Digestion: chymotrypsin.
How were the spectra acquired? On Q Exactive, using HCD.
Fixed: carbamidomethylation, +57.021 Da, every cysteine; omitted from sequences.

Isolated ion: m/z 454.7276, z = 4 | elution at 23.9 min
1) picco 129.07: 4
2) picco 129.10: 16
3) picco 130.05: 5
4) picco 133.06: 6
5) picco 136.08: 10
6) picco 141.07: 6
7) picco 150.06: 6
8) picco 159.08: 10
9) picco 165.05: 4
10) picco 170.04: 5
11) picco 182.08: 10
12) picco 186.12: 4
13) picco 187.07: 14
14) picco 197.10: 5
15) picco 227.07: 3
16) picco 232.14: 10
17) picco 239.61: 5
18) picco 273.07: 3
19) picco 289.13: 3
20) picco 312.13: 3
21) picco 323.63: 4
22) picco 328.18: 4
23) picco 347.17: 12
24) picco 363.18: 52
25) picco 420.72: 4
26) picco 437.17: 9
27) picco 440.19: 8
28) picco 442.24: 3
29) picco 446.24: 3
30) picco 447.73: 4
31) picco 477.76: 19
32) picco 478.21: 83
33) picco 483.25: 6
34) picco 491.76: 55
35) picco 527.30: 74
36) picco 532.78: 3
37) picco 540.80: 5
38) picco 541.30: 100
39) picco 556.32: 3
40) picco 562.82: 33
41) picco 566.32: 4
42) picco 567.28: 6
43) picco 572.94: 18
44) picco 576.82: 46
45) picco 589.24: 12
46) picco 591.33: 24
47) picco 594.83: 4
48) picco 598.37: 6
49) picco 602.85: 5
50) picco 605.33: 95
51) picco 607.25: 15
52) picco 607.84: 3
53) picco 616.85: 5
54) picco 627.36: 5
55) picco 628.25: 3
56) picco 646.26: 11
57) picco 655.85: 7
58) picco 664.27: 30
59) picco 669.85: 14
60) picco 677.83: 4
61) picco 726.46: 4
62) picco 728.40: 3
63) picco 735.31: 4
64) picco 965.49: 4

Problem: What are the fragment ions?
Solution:
ion	m/z
y1	150.06
y3	363.18
y4	478.21
y4 2+	239.61
y5	607.25
y6	664.27
y7	735.31
y16 3+	572.94
b7 2+	420.72
b9 2+	491.76
b9 3+	328.18
b10 2+	541.30
b11 2+	576.82
b12 2+	605.33
b13 2+	669.85
y2-NH3	289.13
y5-H2O	589.24
y6-H2O	646.26
y6-H2O 2+	323.63
b8-NH3 2+	447.73
b9-NH3	965.49
b9-NH3 2+	483.25
b10-NH3 2+	532.78
a2	186.12
int GE-CO	159.08
int GE	187.07

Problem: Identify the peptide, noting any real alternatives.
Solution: VNERNARAAVAGEDGRM
Chance of being right: 0.99

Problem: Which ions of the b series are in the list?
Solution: b7, b9, b10, b11, b12 and b13.

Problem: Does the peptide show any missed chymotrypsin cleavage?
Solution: Missed cleavages: none.

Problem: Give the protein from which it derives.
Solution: Heterogeneous nuclear ribonucleoproteins C1/C2 (HNRNPC, P07910), residues 58 to 74.

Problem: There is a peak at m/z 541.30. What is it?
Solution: What appears at m/z 541.30 is b10 2+, namely the first 10 residues (VNERNARAAV), charge 2+.